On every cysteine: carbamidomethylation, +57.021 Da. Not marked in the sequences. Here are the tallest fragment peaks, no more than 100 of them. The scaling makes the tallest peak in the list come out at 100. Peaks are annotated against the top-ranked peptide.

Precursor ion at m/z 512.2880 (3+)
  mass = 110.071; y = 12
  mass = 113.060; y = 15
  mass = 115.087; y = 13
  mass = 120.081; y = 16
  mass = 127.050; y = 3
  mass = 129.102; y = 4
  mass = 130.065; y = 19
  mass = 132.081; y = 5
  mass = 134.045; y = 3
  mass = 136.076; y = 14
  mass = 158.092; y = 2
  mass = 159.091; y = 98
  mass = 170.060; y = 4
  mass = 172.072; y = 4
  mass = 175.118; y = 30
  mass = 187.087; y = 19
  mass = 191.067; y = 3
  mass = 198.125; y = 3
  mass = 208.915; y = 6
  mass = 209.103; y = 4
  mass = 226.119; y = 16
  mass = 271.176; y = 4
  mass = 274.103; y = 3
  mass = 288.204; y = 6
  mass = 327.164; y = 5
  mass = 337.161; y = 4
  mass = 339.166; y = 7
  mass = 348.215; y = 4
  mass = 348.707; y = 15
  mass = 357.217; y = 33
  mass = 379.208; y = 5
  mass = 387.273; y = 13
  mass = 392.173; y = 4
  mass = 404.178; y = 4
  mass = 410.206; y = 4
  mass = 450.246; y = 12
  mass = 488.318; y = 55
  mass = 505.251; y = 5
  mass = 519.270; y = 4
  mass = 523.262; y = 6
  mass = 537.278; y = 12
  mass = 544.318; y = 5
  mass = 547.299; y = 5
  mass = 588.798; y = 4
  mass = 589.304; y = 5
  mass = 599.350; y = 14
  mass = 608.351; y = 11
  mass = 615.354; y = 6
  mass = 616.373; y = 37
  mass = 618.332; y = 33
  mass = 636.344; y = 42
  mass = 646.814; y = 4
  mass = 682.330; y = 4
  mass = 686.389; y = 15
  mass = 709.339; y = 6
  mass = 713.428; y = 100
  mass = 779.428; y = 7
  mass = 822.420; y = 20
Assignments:
| m/z | ion |
|---|---|
| 110.071 | immonium H |
| 158.092 | y1-17 |
| 159.091 | immonium W |
| 175.118 | y1 |
| 198.125 | int PQ-28 |
| 209.103 | int AH |
| 226.119 | int PQ |
| 271.176 | y2-17 |
| 288.204 | y2 |
| 327.164 | int PQT |
| 337.161 | int GAHA |
| 348.215 | y6-18^2+ |
| 348.707 | y6-17^2+ |
| 357.217 | y6^2+ |
| 379.208 | b4 |
| 387.273 | y3 |
| 450.246 | b5 |
| 488.318 | y4 |
| 519.270 | b6-18 |
| 537.278 | b6 |
| 599.350 | y5-17 |
| 608.351 | a7 |
| 616.373 | y5 |
| 618.332 | b7-18 |
| 636.344 | b7 |
| 713.428 | y6 |
| 822.420 | b8 |
Top candidate: IGAHASVWPQTVLR (confidence 99%)
Elemental formula: C70H111N21O18 | Theoretical neutral mass: 1533.8416 Da | From protein: Carbonic anhydrase/acetyltransferase (RAM_08875, A0A9R0NTC4) | Position in protein: 31-44 | Taxon: Amycolatopsis mediterranei | Order taken from the database: I1-H4

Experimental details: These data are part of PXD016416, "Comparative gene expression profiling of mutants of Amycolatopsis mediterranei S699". Species of origin: Amycolatopsis mediterranei S699. Proteome profiling compares wild type Amycolatopsis mediterranei S699 with the mutant DCO#34, which produces 24-desmethylrifamycin B, at 42 h and 96 h of growth to study how rifamycin and its analog are made. A strain that does not produce the analog serves as negative control. Conditions of this sample: material: cells. The sample was digested using trypsin. Spectra were acquired on Q Exactive.